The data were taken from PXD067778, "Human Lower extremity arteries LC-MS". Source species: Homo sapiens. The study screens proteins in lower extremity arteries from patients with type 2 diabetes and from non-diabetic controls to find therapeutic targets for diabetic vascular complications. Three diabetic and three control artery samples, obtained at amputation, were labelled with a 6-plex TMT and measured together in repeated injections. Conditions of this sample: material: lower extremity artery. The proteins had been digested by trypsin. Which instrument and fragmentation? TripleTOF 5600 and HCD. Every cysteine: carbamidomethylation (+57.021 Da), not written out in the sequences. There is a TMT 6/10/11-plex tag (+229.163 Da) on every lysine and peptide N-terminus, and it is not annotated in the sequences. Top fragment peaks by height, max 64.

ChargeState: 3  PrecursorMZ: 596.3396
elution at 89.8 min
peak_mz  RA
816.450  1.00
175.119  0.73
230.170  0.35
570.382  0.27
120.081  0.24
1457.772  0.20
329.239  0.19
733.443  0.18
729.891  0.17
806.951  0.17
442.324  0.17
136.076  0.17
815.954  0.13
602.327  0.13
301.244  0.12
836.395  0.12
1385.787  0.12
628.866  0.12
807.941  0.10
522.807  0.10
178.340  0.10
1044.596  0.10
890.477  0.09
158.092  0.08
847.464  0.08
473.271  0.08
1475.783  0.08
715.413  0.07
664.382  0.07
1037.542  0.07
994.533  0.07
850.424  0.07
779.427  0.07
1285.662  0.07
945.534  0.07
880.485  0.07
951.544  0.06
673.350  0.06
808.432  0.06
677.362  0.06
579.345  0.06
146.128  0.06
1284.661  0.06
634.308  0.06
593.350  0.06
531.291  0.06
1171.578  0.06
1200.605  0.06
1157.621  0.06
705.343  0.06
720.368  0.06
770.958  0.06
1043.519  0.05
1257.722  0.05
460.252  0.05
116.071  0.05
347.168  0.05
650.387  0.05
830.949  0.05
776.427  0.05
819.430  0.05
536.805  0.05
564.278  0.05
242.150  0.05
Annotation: no assignments
Leading candidate: unknown